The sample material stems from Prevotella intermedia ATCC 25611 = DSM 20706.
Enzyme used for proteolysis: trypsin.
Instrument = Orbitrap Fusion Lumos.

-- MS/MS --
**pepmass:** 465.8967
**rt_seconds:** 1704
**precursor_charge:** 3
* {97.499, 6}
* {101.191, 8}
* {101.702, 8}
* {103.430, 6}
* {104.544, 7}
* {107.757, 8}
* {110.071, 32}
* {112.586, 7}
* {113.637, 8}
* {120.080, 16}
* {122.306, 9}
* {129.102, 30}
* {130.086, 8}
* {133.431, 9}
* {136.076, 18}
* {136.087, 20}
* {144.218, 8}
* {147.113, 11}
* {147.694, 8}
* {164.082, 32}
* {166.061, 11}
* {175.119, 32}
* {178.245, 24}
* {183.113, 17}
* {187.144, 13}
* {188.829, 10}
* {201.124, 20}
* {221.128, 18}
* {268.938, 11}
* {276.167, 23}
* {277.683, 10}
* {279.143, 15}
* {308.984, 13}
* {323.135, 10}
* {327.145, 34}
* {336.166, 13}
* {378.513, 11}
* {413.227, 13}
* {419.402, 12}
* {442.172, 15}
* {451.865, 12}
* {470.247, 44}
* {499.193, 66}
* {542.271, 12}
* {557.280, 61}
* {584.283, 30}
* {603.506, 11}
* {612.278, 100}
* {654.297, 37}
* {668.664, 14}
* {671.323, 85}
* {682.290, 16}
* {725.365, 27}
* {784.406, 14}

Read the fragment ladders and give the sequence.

The neutral mass is 1394.668 Da for the 3+ precursor at m/z 465.8967.

Stepping through the y ions from the C-terminus, beginning from water plus a proton (19.018):
y1 175.119: +156.101 = R
y2 276.167: +101.048 = T
y3 413.227: +137.060 = H
y4 470.247: +57.020 = G
y5 557.280: +87.033 = S
y6 671.323: +114.043 = N
y7 784.406: +113.083 = L/I
Subtract the last y ion from the whole peptide (MH+): 611.27 = a gap of unknown composition

Series: b; read from: N-terminus; start: a proton (1.007):
b1 164.082: +163.075 = maybe Y
b2 327.145: +163.063 = Y
b3 442.172: +115.027 = D
b4 499.193: +57.021 = G
b5 612.278: +113.085 = L/I
b6 725.365: +113.087 = L/I

That gives <gap 163.075>YDGLLNSGHTR; these steps do not settle the rest. Each L may be isoleucine.

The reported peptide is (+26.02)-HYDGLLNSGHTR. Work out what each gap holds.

Gap 163.075 -> (+26.02)-H (163.075)
Calculated mass 1394.669 Da; observed 1394.668 Da.

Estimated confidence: 0.90
Labelled peaks: y1 (175.119), y2 (276.167), y3 (413.227), y4 (470.247), y5 (557.280), y5^2+ (279.143), y6 (671.323), y6^2+ (336.166), y7 (784.406), b1 (164.082), b2 (327.145), b3 (442.172), b4 (499.193), b5 (612.278), b6 (725.365), y6-NH3 (654.297), a1 (136.087), a5 (584.283), imm H (110.071), imm Y (136.076)